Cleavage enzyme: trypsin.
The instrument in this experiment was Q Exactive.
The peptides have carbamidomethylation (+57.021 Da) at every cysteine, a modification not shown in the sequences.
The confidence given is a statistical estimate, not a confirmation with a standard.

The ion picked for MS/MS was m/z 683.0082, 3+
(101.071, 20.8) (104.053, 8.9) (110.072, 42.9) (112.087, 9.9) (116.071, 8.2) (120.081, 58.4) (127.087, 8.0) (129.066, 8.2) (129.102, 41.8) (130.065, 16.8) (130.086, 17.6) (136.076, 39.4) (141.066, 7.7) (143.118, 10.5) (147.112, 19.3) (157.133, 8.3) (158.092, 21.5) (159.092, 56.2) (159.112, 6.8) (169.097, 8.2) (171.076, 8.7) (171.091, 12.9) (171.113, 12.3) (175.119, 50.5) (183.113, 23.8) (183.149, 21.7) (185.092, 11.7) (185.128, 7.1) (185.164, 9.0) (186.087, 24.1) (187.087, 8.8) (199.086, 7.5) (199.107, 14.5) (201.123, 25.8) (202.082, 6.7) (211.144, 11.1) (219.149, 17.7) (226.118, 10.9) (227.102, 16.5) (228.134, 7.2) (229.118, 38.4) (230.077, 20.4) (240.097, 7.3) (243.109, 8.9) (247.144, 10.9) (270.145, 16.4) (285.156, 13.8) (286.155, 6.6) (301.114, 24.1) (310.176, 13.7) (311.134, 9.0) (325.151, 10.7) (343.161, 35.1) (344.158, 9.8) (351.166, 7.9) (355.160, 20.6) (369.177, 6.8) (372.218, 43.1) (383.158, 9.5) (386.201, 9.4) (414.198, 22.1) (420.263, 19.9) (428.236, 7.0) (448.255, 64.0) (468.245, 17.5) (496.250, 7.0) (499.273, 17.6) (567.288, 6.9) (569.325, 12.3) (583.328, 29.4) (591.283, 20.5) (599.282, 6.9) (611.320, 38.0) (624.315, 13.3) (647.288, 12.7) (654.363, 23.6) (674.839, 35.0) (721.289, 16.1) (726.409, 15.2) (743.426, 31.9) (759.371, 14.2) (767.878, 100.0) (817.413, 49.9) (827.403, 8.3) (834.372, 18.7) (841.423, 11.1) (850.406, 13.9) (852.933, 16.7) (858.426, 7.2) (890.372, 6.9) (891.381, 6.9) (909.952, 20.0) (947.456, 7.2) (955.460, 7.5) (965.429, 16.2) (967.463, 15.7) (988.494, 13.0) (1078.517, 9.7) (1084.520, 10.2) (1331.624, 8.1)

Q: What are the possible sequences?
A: LDNAVWTNQFDNIANRR (secure)

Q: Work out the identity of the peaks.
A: 175.119 -> y1 +R | 743.426 -> y6 | 372.218 -> y6(2+) | 567.288 -> y9(2+) +QFD | 624.315 -> y10(2+) +N | 674.839 -> y11(2+) +T | 767.878 -> y12(2+) +W | 817.413 -> y13(2+) +V | 852.933 -> y14(2+) +A | 909.952 -> y15(2+) +N | 967.463 -> y16(2+) +D | 229.118 -> b2 +LD | 343.161 -> b3 +N | 414.198 -> b4 +A | 158.092 -> y1-NH3 | 428.236 -> y3-NH3 | 499.273 -> y4-NH3 | 841.423 -> y7-NH3 | 988.494 -> y8-NH3 | 759.371 -> y12-NH3(2+) | 325.151 -> b3-H2O | 201.123 -> a2 | 386.201 -> a4 | 143.118 -> int AV-CO | 157.133 -> int IA-CO | 171.113 -> int AV | 185.128 -> int IA | 186.087 -> int NA | 202.082 -> int DN-CO | 228.134 -> int NI | 230.077 -> int DN | 243.109 -> int NQ | 285.156 -> int NAV | 286.155 -> int VW | 301.114 -> int DNA | 344.158 -> int TNQ | 101.071 -> Q immonium | 112.087 -> R-NH3 immonium | 120.081 -> F immonium | 159.092 -> W immonium

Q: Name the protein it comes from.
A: Cysteine synthase 1 (cys-17, Q7RYW6), residues 173 to 189.